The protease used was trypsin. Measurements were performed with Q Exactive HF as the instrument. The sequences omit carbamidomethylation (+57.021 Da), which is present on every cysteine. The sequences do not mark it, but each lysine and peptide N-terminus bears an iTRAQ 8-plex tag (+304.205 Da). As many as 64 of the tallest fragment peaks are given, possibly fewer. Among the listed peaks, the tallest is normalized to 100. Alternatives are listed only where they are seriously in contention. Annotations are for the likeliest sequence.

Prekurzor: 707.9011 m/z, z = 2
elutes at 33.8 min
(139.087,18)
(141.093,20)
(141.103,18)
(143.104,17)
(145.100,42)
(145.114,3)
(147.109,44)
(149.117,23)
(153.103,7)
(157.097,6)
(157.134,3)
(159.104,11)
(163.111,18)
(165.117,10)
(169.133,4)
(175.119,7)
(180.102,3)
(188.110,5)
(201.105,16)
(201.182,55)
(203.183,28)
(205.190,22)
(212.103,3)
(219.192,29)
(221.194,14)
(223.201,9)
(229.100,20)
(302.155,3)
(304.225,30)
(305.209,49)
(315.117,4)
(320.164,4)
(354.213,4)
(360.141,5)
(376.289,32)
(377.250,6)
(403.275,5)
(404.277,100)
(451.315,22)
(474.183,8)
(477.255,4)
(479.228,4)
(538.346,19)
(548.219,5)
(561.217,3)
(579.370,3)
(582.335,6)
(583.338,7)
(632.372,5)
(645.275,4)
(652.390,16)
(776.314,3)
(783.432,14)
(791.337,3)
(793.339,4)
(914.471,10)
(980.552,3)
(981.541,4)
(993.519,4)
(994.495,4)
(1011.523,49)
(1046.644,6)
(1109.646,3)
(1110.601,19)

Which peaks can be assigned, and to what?
451.32 [y(1) +K]; 538.35 [y(2) +S]; 652.39 [y(3) +N]; 783.43 [y(4) +M]; 914.47 [y(5) +M]; 1011.52 [y(6) +P]; 404.28 [b(1) +V]; 632.37 [b(3) +PM]; 993.52 [y(6)-H2O]; 994.50 [y(6)-NH3]; 376.29 [a(1)]; 360.14 [internal PMM]; 474.18 [internal PMMN]; 561.22 [internal PMMNS]

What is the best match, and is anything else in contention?
#1 VPMMNSK (99%)

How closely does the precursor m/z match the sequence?
Against the calculated m/z of 707.9040, the error is -4.0 ppm.

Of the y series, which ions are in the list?
y1, y2, y3, y4, y5 and y6.

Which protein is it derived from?
Serpin domain-containing protein (A0A8C2PG53), residues 409 to 415; number of other genes with the same peptide: 1.

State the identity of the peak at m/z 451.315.
The m/z 451.315 peak is y(1), meaning the last residue (K), charge 1+.